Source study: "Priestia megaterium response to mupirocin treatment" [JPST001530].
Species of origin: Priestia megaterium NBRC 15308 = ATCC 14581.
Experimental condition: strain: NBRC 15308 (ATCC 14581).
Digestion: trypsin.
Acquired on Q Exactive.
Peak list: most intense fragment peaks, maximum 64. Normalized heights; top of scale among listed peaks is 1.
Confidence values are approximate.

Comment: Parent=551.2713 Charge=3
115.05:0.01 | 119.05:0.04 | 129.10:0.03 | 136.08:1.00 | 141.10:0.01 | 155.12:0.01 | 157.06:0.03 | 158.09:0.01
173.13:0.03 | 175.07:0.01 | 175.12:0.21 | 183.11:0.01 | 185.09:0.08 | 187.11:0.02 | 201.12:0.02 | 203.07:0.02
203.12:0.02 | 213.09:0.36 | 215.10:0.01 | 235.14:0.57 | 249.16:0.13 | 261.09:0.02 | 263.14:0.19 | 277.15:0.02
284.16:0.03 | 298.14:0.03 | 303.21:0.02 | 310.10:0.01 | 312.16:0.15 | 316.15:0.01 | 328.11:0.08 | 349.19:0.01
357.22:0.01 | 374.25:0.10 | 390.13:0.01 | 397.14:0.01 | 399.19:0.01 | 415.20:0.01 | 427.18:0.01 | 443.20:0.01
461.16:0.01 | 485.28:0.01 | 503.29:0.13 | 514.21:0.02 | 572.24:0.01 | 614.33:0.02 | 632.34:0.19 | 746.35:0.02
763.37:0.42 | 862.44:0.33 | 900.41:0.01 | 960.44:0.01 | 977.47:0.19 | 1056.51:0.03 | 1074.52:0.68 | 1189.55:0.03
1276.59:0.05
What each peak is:
m/z 175.12: y(1) +R
m/z 303.21: y(2) +K
m/z 374.25: y(3) +A
m/z 503.29: y(4) +E
m/z 632.34: y(5) +E
m/z 763.37: y(6) +M
m/z 862.44: y(7) +V
m/z 977.47: y(8) +D
m/z 1074.52: y(9) +P
m/z 1189.55: y(10) +D
m/z 1276.59: y(11) +S
m/z 263.14: b(2) +VY
m/z 158.09: y(1)-NH3
m/z 357.22: y(3)-NH3
m/z 485.28: y(4)-H2O
m/z 614.33: y(5)-H2O
m/z 746.35: y(6)-NH3
m/z 960.44: y(8)-NH3
m/z 1056.51: y(9)-H2O
m/z 235.14: a(2)
m/z 173.13: int. IS-CO
m/z 175.07: int. SD-CO
m/z 183.11: int. IS-H2O
m/z 185.09: int. DP-CO
m/z 187.11: int. DV-CO
m/z 201.12: int. IS
m/z 203.07: int. SD
m/z 213.09: int. DP
m/z 215.10: int. DV
m/z 249.16: int. YI-CO
m/z 261.09: int. ME
m/z 277.15: int. YI
m/z 298.14: int. ISD-H2O
m/z 312.16: int. PDV
m/z 316.15: int. ISD
m/z 328.11: int. DPD
m/z 390.13: int. MEE
m/z 427.18: int. DPDV
m/z 443.20: int. PDVM
m/z 572.24: int. PDVME
m/z 136.08: Y immonium
Interpretation: VYISDPDVMEEAKR
Confidence in the match: secure
Error: -0.2 ppm; Explained intensity: 95%; Cleavages seen: 12 of 13; Protein: Precorrin-8X methylmutase family protein (BG04_5072, A0A0B6AFR6); Residues: 103-116; Precursor neutral mass: 1650.792 Da; Order not shown by the fragments: V1-Y2